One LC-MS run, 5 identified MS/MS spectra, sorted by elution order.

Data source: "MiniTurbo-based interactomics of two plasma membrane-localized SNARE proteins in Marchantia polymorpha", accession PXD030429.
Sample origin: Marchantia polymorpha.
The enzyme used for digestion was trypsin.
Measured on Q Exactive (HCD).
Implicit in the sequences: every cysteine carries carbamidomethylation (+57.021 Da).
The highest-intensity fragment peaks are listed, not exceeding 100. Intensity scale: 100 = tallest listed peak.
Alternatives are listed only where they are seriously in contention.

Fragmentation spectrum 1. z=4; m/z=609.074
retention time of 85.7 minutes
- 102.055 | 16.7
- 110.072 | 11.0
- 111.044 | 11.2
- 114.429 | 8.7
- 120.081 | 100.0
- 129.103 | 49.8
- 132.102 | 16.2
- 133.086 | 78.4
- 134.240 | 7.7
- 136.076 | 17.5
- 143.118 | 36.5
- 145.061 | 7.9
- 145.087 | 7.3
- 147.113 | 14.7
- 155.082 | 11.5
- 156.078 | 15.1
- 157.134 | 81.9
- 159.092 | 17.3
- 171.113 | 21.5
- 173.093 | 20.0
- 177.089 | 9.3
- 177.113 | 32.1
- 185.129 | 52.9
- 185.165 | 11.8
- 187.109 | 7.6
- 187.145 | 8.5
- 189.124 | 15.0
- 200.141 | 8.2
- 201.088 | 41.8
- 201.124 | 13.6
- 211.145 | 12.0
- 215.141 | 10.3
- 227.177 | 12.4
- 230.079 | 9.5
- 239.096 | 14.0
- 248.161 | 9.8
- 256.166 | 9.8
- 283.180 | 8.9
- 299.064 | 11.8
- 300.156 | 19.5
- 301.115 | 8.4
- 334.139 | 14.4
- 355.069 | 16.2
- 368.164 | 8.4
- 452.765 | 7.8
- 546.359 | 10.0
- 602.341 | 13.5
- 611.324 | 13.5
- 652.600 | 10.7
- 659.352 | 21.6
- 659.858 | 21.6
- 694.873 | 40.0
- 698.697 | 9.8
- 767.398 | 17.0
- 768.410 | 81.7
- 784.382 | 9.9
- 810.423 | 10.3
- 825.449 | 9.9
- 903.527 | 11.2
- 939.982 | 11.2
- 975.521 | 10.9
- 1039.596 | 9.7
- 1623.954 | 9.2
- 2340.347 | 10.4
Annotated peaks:
Imm-E: 102.055
Imm-F: 120.081
y_1-H2O: 129.103
y_1: 147.113
a_2: 157.134
b_2: 185.129
y_2: 248.161
b_3: 256.166
AEV internal: 300.156
ADN internal: 301.115
FAD internal: 334.139
y_5: 546.359
y_12++: 659.352
y_12++ iso1: 659.858
y_13++: 694.873
y_14++: 768.410
b_8: 784.382
y_8: 903.527
Best candidate: ALAEVADNIFADLDANKDGKLTK via the M+1 peak
Match probability: 90%
Next best: none found
Mods: none
Formula: C106H174N28O37
Monoisotopic mass: 2431.2595 Da
From protein: EF-hand domain-containing protein (AXG93_2953s1030, A0A176WMY0)
Precursor neutral mass: 2432.267 Da (M+1 peak)
Residues whose order the peaks leave open: A1-L2, E4-N8, D12-A15, N16-D18, G19-L21

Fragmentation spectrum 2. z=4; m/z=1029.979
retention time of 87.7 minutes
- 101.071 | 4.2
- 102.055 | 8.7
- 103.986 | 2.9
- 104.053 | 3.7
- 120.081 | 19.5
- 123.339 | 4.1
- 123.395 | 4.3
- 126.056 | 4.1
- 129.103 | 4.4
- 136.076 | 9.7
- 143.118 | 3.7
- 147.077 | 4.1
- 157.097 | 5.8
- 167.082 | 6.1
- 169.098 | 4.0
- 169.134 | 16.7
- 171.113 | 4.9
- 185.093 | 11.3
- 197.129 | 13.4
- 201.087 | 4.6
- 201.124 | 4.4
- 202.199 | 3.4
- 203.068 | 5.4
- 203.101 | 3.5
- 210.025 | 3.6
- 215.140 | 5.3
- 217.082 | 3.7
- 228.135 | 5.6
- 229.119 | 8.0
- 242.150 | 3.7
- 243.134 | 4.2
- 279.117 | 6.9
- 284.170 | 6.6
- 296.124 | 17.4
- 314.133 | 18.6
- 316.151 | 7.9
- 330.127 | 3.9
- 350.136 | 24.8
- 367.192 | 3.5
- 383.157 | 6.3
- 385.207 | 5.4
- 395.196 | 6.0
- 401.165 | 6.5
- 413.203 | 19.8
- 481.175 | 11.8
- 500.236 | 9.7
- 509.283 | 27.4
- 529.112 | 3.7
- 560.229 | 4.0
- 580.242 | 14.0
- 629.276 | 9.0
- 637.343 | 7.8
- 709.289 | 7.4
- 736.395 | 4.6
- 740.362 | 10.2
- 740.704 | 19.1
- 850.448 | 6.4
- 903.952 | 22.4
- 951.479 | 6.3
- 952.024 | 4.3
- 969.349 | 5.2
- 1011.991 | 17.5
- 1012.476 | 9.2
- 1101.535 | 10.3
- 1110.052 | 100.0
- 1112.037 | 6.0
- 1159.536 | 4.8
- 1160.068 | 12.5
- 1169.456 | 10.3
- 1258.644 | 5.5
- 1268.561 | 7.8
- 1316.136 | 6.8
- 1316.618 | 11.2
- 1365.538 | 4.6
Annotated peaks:
Imm-Q: 101.071
Imm-E: 102.055
Imm-M: 104.053
Imm-F: 120.081
y_1-H2O: 129.103
SP-CO internal: 157.097
SP-H2O internal: 167.082
VP-CO internal: 169.134
SP internal: 185.093
VP internal: 197.129
EA internal: 201.087
VT internal: 201.124
b_2: 203.068
ES internal: 217.082
VQ internal: 228.135
VE internal: 229.119
FM internal: 279.117
y_2: 284.170
ESP-H2O internal: 296.124
ESP internal: 314.133
VES internal: 316.151
EAE internal: 330.127
b_3: 350.136
ESPS internal: 401.165
VESP internal: 413.203
b_4: 481.175
PSSVE internal: 500.236
y_4: 509.283
b_5: 580.242
y_5: 637.343
b_6: 709.289
y_20+++: 740.362
y_20+++ iso1: 740.704
y_7: 850.448
y_16++: 903.952
y_18++: 1011.991
y_20-NH3++: 1101.535
y_20++: 1110.052
b_10: 1169.456
y_24++: 1316.136
Best candidate: SDFMVEMEAEVESPSEVPVSEPSSVEQEVTNVQPQHK via the M+2 peak
Match probability: 90%
Next best: none found
Mods: none
Formula: C174H272N44O67S2
Monoisotopic mass: 4113.8671 Da
From protein: Uncharacterized protein (AXG93_2381s1380, A0A176VQ56)
Precursor neutral mass: 4115.887 Da (M+2 peak)
Residues whose order the peaks leave open: S1-D2, M7-E10, V11-S13, P14-V17, P18-V19, S20-E21, P22-T30, N31-V32, P34-Q35, H36-K37

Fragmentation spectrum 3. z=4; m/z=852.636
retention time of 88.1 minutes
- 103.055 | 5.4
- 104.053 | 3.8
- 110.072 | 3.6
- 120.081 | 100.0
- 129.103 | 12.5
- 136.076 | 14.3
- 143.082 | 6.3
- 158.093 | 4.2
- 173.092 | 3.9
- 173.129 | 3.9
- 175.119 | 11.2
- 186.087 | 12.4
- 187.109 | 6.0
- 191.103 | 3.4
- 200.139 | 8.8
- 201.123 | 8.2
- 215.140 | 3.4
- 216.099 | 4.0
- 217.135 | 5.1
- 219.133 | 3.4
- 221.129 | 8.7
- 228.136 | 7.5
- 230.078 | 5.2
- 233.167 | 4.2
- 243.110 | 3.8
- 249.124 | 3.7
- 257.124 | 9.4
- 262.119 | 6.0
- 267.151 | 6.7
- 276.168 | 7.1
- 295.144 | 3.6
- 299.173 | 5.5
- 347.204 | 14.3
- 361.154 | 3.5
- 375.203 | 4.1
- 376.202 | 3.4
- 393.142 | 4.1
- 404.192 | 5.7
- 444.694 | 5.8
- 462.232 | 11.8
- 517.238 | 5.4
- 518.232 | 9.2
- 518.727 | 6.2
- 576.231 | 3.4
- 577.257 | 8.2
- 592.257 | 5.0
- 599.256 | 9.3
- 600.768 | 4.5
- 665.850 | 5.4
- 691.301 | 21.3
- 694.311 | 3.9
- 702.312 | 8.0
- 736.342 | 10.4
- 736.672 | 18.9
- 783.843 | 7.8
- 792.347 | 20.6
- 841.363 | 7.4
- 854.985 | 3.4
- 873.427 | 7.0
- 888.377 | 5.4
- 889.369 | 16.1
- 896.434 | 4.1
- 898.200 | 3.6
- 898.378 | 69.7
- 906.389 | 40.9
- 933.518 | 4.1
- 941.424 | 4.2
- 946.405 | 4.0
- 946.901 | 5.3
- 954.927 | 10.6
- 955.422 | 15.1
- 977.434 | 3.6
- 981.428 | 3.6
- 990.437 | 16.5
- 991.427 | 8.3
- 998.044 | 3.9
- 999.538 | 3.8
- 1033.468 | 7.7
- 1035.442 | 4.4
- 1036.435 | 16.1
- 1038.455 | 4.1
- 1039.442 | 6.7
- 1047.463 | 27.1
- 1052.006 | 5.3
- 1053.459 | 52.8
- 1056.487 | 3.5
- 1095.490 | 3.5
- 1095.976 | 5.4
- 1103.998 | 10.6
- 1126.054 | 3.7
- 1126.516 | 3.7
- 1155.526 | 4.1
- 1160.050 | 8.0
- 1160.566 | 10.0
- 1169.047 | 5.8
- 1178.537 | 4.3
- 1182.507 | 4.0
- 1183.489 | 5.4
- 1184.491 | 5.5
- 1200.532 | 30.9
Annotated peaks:
Imm-H: 110.072
Imm-F: 120.081
Imm-Y: 136.076
b_2: 143.082
y_1-NH3: 158.093
AT internal: 173.092
y_1: 175.119
AN internal: 186.087
NL-CO internal: 200.139
NT internal: 216.099
NL internal: 228.136
ND internal: 230.078
b_3: 257.124
NF internal: 262.119
FF-CO internal: 267.151
y_2: 276.168
FF internal: 295.144
LAN internal: 299.173
y_3: 347.204
NLF internal: 375.203
YND internal: 393.142
b_4: 404.192
y_8-H2O++: 444.694
y_4: 462.232
b_9++: 517.238
y_9-H2O++: 518.232
y_9-NH3++: 518.727
y_5: 577.257
y_10-NH3++: 592.257
b_16+++: 599.256
y_10++: 600.768
y_6: 691.301
b_13++: 702.312
b_20+++: 736.342
b_20+++ iso1: 736.672
b_14++: 783.843
y_7: 792.347
b_8: 873.427
y_8-H2O: 888.377
y_8-NH3: 889.369
b_16++: 898.378
y_8: 906.389
b_17-NH3++: 946.405
b_17-NH3++ iso1: 946.901
b_17++: 954.927
b_17++ iso1: 955.422
b_18-H2O++: 981.428
b_18++: 990.437
b_9: 1033.468
y_9-H2O: 1035.442
y_9-NH3: 1036.435
b_19-H2O++: 1038.455
b_19++: 1047.463
y_9: 1053.459
b_20-NH3++: 1095.490
b_20++: 1103.998
y_21-H2O++: 1178.537
y_10-H2O: 1182.507
y_10-NH3: 1183.489
y_10-NH3 iso1: 1184.491
y_10: 1200.532
Best candidate: AANFKGFHCPDGTYNDLANLFFNTNDDATR via the M+1 peak
Match probability: 99%
Next best: none found
Mods: only the fixed ones
Formula: C149H212N42O49S
Monoisotopic mass: 3405.5109 Da
Precursor neutral mass: 3406.515 Da (M+1 peak)
Residues whose order the peaks leave open: K5-H8, P10-T13, N15-D16

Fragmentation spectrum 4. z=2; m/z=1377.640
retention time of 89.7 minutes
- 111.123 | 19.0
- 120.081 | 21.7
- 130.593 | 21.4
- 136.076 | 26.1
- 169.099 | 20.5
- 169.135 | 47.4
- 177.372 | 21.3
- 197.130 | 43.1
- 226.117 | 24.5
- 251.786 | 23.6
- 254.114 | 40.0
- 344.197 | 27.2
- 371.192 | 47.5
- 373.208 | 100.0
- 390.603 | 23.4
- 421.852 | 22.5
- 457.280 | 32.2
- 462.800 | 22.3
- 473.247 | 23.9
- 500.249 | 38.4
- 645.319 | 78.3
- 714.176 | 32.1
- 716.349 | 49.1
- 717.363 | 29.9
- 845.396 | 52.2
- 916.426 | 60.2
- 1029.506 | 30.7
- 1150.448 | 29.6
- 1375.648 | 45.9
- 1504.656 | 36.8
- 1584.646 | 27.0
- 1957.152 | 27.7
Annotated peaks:
Imm-F: 120.081
PV-CO internal: 169.135
PV internal: 197.130
b_3-H2O: 254.114
PVF internal: 344.197
b_4: 371.192
y_3: 373.208
PVFL internal: 457.280
b_5-H2O: 500.249
y_6: 645.319
y_7: 716.349
y_8: 845.396
y_9: 916.426
y_10: 1029.506
y_13: 1375.648
Best candidate: SSPVFLTCEDIEQSMLAEAGTNPEK via the M+1 peak
Match probability: 90%
Next best: none found
Mods: only the fixed ones
Formula: C116H185N29O44S2
Monoisotopic mass: 2752.2572 Da
From protein: Uncharacterized protein (AXG93_3556s1030, A0A176WJB8)
Precursor neutral mass: 2753.265 Da (M+1 peak)
Residues whose order the peaks leave open: S1-V4, F5-E12, Q13-M15, G20-N22, P23-K25

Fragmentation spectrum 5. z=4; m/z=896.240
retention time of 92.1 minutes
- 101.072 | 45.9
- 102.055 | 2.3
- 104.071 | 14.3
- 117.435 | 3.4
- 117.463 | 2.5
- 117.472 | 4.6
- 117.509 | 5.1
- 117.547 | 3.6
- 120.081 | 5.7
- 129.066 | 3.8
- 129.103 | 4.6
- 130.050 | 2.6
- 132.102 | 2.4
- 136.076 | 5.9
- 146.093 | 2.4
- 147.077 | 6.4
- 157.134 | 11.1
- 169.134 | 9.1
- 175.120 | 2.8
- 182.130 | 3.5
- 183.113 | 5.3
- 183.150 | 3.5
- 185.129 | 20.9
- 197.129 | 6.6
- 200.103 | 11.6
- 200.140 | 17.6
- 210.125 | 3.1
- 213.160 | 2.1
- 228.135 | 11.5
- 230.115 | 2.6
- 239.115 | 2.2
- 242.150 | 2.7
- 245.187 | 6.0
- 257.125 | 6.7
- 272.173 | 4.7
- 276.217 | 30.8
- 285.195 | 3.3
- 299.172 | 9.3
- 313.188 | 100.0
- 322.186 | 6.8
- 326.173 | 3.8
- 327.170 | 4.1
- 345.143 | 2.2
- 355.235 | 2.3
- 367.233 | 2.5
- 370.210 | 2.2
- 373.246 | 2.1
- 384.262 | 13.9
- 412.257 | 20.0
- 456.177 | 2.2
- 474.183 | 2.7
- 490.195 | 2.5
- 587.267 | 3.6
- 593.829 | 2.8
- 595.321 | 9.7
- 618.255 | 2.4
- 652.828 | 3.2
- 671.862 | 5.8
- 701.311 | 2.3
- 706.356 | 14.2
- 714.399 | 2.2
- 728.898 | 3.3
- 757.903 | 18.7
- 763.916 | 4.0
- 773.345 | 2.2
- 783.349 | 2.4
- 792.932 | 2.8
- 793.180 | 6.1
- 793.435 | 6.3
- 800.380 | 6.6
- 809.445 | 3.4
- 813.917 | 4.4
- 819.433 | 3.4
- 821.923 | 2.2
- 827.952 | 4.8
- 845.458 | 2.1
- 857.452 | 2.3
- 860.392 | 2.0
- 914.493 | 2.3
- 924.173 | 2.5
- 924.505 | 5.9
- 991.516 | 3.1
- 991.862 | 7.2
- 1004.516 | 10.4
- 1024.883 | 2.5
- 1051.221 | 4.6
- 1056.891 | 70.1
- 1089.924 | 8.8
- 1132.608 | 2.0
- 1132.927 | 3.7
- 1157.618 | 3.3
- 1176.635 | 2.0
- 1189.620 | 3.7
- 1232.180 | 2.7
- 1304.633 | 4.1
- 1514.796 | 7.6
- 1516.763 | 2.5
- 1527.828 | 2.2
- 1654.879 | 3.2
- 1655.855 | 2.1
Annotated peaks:
Imm-Q: 101.072
Imm-E: 102.055
Imm-F: 120.081
Imm-Y: 136.076
a_2: 157.134
VP-CO internal: 169.134
y_1: 175.120
b_2: 185.129
VP internal: 197.129
AQ internal: 200.103
QV-CO internal: 200.140
QV internal: 228.135
QI internal: 242.150
a_3: 285.195
AQV internal: 299.172
b_3: 313.188
y_2: 322.186
PID internal: 326.173
NALA internal: 370.210
a_4: 384.262
b_4: 412.257
y_11++: 595.321
y_12++: 652.828
y_6: 706.356
y_14++: 757.903
y_7: 819.433
y_15++: 821.923
y_16++: 857.452
y_26+++: 924.173
y_26+++ iso1: 924.505
y_28+++: 991.516
y_9: 1004.516
y_30+++: 1056.891
y_31+++: 1089.924
y_10: 1132.608
b_11: 1157.618
y_11: 1189.620
y_14: 1514.796
y_29-NH3++: 1527.828
Best candidate: IAQVPVSDAYLGRVVNALAQPIDGKGQIPASEFR via the M+2 peak
Match probability: 95%
Next best: none found
Mods: none
Formula: C160H259N45O48
Monoisotopic mass: 3578.9209 Da
From protein: ATP synthase subunit alpha, chloroplastic (atpA, A0A2Z6DT34)
Precursor neutral mass: 3580.931 Da (M+2 peak)
Residues whose order the peaks leave open: I1-A2, P5-V6, S7-D8, A9-L11, G12-L18, P21-I22, G26-Q27, P29-E32